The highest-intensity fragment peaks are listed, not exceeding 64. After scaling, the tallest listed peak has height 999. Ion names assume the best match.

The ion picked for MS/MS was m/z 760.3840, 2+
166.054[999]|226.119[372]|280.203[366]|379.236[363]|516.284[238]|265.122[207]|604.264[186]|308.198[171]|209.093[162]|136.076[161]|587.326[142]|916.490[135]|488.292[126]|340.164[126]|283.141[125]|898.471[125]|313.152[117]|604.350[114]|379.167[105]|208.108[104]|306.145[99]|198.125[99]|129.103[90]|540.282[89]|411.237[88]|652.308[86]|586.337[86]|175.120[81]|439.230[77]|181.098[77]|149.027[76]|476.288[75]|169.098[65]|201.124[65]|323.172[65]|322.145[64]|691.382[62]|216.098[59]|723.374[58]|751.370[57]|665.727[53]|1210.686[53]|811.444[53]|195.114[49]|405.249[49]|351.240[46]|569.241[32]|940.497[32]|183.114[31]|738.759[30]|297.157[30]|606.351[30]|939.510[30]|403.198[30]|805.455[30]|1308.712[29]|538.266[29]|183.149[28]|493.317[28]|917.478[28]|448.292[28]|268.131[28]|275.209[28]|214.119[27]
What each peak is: {"166.05": "y1 +M(ox)", "265.12": "y2 +V", "322.15": "y3 +G", "379.17": "y4 +G", "226.12": "b2 +QP", "323.17": "b3 +P", "604.35": "b6 +PLA", "916.49": "b9 +PQS", "201.12": "y2-CH4SO", "540.28": "y6-CH4SO", "208.11": "b2-H2O", "209.09": "b2-NH3", "306.15": "b3-NH3", "403.20": "b4-NH3", "516.28": "b5-NH3", "586.34": "b6-H2O", "587.33": "b6-NH3", "811.44": "b8-H2O", "198.13": "a2", "169.10": "internal AP", "195.11": "internal PP", "214.12": "internal GGV", "216.10": "internal QS", "283.14": "internal PQG", "297.16": "internal APQ", "308.20": "internal PPL", "313.15": "internal PQS", "340.16": "internal PQGG", "379.24": "internal PPLA", "405.25": "internal PPPL", "439.23": "internal PQGGV", "476.29": "internal PPPLA", "538.27": "internal PQSPQ"}
Possible identities:
1. QPPPLAPQSPQGGVM(ox) (very strong, 99%)
PTMs: oxidation on M15; Matched intensity: 68%; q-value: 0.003; Source protein: Transcriptional coactivator YAP1 (YAP1, P46937); Protein positions: 281-295; Termini: one end was not made by the enzyme

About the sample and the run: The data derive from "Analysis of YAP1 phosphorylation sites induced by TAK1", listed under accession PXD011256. Sample organism: Homo sapiens. Sample conditions: strain: HEK293T; material: cells; genotype: Flag-YAP with HA-TAK1 kinase-dead overexpression; extract: anti-Flag immunoprecipitate (YAP). Protein cleavage by trypsin. Acquired on LTQ Orbitrap Elite with HCD.